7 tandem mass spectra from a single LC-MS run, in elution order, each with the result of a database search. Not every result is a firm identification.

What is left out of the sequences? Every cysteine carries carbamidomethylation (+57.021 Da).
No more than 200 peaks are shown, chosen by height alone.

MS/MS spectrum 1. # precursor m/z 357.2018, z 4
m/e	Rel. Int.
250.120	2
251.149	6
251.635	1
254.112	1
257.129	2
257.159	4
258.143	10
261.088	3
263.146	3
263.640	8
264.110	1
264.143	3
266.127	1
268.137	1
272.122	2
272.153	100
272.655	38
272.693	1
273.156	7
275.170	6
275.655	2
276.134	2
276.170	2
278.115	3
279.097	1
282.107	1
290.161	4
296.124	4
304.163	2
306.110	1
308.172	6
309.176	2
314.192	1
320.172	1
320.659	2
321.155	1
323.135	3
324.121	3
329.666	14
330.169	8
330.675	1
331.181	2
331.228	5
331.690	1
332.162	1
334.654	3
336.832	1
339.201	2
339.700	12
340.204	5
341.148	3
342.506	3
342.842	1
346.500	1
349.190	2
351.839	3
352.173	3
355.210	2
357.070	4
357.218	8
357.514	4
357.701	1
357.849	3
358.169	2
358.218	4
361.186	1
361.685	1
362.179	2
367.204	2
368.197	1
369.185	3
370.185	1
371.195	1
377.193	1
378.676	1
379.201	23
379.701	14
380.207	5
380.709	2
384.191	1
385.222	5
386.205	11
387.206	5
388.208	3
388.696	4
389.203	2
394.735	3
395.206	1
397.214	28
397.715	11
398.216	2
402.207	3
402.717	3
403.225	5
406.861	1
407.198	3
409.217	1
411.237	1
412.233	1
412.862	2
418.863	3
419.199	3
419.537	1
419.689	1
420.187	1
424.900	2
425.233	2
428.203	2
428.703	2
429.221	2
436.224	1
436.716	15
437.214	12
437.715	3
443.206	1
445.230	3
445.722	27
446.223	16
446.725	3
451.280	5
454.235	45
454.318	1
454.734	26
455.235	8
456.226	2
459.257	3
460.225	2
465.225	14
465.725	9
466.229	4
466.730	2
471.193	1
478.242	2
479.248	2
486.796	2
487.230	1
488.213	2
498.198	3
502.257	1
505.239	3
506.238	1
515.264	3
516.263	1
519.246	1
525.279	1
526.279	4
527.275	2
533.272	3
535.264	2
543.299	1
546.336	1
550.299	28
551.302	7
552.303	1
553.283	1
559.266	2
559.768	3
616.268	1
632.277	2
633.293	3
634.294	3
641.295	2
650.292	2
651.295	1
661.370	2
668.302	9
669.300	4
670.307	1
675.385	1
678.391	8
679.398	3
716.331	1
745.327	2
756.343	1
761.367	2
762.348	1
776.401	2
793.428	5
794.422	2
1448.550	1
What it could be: unknown

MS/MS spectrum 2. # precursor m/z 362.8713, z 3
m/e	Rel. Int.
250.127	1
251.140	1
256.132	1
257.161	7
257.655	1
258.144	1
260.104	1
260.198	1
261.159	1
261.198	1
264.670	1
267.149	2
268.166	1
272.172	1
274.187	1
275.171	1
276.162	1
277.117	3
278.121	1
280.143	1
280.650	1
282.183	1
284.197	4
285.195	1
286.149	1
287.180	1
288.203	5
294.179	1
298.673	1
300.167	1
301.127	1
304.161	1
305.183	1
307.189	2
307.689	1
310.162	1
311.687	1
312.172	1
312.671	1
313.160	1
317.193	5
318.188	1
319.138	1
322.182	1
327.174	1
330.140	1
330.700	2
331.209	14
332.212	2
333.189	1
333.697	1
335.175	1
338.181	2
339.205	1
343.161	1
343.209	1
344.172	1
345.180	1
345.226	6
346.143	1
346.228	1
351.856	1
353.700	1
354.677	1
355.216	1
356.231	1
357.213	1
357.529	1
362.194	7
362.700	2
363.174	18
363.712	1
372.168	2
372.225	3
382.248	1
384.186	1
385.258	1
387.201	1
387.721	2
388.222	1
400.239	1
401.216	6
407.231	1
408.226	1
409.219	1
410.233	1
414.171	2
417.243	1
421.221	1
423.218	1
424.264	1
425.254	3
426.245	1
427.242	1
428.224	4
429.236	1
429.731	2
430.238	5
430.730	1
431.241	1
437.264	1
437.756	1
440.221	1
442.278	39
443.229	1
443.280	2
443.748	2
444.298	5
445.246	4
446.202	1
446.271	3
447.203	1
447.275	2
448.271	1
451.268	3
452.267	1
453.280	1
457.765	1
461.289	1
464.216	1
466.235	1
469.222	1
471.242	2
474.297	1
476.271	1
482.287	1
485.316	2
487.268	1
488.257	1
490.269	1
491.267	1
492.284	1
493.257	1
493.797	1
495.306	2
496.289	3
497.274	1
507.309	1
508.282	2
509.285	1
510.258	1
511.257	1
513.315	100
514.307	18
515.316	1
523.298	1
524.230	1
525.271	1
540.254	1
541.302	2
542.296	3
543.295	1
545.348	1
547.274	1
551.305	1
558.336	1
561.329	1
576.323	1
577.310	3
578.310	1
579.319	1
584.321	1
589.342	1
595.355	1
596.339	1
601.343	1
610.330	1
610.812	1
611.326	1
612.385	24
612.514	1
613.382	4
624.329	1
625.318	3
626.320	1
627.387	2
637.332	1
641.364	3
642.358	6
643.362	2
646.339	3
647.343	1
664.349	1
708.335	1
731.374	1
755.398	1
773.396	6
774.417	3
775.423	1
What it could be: {"VTLMTVHASK": 0.40}
Assignments: 305.183: y3, 312.671: y6-H2O(2+), 387.201: y7(2+), 427.242: b4-H2O, 443.748: y8(2+), 445.246: b4, 523.298: y5-H2O, 541.302: y5, 625.318: y6-NH3, 626.320: y6-NH3+i, 642.358: y6, 643.362: y6+i, 755.398: y7-H2O, 773.396: y7

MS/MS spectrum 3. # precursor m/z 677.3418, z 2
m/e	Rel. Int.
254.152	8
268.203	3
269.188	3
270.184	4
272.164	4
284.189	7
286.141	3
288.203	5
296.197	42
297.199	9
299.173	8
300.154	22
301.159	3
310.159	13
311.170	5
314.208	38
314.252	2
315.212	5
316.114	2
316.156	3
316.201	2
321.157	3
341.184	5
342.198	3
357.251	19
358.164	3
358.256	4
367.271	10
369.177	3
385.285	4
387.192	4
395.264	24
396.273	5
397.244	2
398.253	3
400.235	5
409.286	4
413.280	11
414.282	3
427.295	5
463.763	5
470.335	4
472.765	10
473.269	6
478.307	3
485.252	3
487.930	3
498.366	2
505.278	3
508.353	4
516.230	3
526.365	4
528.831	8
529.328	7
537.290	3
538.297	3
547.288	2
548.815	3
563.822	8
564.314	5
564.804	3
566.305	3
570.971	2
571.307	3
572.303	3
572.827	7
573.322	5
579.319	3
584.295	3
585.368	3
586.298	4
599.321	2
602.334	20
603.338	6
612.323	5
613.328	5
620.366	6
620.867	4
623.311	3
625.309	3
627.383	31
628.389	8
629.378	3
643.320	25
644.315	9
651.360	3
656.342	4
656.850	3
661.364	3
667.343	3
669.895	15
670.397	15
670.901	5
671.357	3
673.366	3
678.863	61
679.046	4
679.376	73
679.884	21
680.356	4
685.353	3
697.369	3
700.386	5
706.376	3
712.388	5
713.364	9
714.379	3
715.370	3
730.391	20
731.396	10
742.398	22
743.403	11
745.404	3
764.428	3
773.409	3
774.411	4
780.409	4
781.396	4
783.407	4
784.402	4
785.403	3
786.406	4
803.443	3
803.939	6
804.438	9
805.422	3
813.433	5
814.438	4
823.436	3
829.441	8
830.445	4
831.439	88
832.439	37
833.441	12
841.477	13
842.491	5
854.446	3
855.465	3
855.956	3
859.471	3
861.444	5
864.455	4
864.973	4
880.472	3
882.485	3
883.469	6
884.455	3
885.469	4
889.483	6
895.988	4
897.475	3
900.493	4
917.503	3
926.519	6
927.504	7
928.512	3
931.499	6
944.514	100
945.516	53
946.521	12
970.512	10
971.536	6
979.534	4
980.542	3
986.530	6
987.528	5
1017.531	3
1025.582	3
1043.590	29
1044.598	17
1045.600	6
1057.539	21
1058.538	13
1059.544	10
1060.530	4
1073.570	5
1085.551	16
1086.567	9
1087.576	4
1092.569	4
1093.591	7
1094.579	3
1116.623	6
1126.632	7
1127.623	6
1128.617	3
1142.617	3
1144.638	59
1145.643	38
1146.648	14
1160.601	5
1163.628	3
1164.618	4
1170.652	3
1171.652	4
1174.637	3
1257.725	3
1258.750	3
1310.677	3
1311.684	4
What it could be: no reliable match

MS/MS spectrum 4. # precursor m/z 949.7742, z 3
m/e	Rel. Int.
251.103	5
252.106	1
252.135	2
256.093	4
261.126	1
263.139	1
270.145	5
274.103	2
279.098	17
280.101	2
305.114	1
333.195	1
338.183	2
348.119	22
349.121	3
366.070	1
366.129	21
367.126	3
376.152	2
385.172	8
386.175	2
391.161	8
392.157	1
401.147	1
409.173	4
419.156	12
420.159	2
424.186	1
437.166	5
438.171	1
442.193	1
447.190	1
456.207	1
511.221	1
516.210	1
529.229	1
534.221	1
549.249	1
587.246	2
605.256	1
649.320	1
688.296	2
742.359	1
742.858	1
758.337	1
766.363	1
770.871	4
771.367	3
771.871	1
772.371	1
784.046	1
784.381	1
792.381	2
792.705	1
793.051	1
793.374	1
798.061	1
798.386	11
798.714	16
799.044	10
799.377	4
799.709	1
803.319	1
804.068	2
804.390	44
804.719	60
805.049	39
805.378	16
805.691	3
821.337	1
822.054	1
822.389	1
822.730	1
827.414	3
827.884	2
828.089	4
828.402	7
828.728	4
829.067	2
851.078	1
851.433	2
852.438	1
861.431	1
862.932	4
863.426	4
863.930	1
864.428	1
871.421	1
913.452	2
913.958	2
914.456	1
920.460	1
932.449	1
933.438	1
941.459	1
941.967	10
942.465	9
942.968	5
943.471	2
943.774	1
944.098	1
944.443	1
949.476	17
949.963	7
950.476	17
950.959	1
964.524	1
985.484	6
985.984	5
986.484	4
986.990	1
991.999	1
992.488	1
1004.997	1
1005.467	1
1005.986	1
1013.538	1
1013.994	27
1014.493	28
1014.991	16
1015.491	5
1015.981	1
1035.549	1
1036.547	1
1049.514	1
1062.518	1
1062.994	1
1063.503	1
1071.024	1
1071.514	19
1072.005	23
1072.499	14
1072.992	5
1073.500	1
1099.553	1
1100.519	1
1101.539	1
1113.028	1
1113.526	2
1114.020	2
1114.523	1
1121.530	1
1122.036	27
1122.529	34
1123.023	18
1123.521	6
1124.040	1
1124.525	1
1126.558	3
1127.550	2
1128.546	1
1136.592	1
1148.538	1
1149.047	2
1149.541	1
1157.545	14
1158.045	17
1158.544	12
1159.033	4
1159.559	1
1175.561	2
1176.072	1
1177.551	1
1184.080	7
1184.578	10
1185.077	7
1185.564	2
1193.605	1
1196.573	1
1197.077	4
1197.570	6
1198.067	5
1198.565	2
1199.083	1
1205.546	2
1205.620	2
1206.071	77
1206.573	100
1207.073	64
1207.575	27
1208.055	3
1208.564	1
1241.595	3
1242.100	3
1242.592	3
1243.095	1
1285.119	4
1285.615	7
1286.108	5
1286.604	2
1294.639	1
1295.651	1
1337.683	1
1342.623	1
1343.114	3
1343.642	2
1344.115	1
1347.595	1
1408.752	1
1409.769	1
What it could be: no confident match

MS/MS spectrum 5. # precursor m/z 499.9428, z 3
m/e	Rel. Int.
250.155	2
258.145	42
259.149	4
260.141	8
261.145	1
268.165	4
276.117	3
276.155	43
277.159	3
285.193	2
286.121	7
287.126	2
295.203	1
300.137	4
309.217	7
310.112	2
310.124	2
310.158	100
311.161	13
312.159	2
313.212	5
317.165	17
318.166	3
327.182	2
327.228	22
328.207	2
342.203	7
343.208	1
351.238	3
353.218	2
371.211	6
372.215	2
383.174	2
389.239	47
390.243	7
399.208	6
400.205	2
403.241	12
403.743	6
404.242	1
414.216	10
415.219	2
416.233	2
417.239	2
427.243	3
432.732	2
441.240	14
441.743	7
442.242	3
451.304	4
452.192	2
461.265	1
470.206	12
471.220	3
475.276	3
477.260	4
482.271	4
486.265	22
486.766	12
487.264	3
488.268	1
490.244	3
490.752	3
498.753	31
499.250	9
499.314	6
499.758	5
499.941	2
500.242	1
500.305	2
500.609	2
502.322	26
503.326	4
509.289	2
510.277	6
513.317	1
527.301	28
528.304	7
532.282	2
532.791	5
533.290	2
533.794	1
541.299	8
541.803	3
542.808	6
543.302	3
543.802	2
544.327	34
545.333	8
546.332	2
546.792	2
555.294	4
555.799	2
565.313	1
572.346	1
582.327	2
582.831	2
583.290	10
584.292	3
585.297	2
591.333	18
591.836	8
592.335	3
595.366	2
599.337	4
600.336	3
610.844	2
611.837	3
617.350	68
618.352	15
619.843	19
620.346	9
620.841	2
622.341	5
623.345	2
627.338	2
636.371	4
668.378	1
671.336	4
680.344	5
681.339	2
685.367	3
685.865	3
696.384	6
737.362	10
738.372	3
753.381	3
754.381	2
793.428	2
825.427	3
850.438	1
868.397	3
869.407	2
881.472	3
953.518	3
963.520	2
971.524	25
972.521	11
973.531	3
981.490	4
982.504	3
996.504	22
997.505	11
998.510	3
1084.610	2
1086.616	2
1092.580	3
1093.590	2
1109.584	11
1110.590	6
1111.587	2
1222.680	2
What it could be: unassigned

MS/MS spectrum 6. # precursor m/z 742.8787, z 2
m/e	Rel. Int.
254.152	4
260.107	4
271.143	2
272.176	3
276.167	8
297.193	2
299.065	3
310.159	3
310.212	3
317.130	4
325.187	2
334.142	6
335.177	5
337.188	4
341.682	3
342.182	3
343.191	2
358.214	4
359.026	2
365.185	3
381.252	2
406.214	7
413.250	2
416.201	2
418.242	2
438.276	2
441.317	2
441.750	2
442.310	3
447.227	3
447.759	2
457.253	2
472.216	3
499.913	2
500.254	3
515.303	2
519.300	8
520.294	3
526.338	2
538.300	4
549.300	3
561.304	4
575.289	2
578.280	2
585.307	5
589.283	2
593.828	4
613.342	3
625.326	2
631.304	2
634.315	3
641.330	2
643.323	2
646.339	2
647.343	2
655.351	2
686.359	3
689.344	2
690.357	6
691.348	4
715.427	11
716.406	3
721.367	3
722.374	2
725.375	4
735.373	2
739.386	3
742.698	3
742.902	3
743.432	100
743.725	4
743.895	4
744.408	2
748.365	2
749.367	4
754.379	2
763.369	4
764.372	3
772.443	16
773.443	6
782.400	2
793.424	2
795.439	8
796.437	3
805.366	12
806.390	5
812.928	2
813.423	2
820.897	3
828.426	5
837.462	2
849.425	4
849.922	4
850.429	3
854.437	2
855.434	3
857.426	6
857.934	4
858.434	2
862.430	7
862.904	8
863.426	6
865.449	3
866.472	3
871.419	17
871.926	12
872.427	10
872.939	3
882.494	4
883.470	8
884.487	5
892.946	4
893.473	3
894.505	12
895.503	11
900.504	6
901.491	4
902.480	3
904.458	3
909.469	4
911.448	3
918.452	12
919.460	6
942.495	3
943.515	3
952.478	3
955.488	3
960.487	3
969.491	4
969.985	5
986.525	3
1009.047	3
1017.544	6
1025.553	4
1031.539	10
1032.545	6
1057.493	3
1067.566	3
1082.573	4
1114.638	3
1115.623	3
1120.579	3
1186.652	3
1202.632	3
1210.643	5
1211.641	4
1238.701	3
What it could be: unknown

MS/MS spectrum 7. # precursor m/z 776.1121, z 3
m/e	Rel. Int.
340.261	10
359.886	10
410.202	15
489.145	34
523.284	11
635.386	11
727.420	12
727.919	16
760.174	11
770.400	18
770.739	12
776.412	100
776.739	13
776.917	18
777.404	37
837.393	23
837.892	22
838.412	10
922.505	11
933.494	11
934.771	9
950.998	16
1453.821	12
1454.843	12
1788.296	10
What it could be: unknown

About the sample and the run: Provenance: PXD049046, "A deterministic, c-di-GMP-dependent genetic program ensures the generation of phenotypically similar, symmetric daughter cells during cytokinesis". Taxon: Myxococcus xanthus. Cells with biotin 100 µM and cephalexin 35 µg/ml for 4 h; RIPA lysis, streptavidin bead enrichment, on-bead trypsin digest, C18 desalting; nanoLC C18 40 min gradient, Orbitrap Exploris 480, data-dependent acquisition. Recorded for this sample: material: cells; treatment: biotin 100 µM and cephalexin 35 µg/ml; time: 4 h; medium: 1% CTT liquid medium; extract: streptavidin enrichment of biotinylated proteins, on-bead tryptic digest. Digestion: trypsin. MS2 spectra: HCD, acquired on Orbitrap Exploris 480.